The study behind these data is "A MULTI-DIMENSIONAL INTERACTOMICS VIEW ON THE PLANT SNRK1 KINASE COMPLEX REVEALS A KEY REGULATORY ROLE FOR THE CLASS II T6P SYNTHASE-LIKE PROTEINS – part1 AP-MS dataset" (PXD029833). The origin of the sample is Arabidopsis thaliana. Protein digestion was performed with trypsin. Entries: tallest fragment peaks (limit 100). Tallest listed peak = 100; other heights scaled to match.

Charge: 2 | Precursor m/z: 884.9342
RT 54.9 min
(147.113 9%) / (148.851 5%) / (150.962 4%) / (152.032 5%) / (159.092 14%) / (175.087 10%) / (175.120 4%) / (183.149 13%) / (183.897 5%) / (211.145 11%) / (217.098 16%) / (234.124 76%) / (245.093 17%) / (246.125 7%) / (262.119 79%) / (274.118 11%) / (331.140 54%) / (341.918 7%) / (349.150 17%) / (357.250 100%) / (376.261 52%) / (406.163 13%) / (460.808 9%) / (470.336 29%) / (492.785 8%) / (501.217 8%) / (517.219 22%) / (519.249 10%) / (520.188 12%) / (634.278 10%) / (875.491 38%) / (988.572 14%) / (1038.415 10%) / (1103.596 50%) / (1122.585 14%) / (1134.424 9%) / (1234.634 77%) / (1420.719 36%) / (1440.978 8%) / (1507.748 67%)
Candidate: NFSWMDIFEEIPIK (prob. 0.99)
Mods: none | Error: -0.2 ppm | Explained intensity: 81% | Cleavages seen: 9 of 13 | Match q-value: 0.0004 | Neutral mass: 1767.854 Da
Marked peaks: 147.113 y1, 159.092 immonium W, 183.149 int. IP-CO, 211.145 int. IP, 234.124 a2, 245.093 b2-NH3, 246.125 int. SW-CO, 262.119 b2, 274.118 int. SW, 331.140 b3-H2O, 349.150 b3, 357.250 y3, 406.163 int. FEE, 470.336 y4, 517.219 b4-H2O, 519.249 int. IFEE, 520.188 int. SWMD, 875.491 y7, 988.572 y8, 1103.596 y9, 1234.634 y10, 1420.719 y11, 1507.748 y12